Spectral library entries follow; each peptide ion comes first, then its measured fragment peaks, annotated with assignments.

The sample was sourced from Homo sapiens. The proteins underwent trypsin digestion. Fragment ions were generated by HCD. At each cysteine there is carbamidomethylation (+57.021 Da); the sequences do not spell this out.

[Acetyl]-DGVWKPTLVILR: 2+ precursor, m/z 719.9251
110.0719  93
120.0813  108
129.1027  232
130.0866  54
136.0761  132
143.1182  46
147.1132  84
159.0921  244 [immonium W]
170.0607  35
171.1132  78
173.1293  39
175.1197  113 [y(1)]
183.1497  30
185.1654  36
187.1445  32
199.1810  42
201.1239  61
203.0855  55
213.0873  62
215.0663  41 [b(2)]
215.1394  54
217.1370  30
227.1032  37
254.1506  34
258.1442  37
268.1301  84
286.1402  91 [a(3)]
298.1552  174
312.1555  42
314.1354  218 [b(3)]
315.1818  165
316.1663  41
326.1703  44
376.2206  59
470.3246  45 [y(8)^2]
485.2493  35
489.3044  46
500.2141  82 [b(4)]
508.2527  43
571.3476  110
588.3787  32
614.2954  39
641.4100  66 [y(11)^2]
655.3157  44
660.0916  119
685.3289  85
714.4955  35 [y(6)]
758.4784  67
769.4089  30
784.3974  79
811.5414  999 [y(7)]
828.4214  45
838.4304  34
885.4504  156
887.5242  84
939.6390  185 [y(8)]
998.5414  54
1008.5410  59
1010.5369  55
1055.5541  149
1060.4702  134
1125.7155  157 [y(9)]
1156.6022  131
1173.5585  51
Confidence: 0.99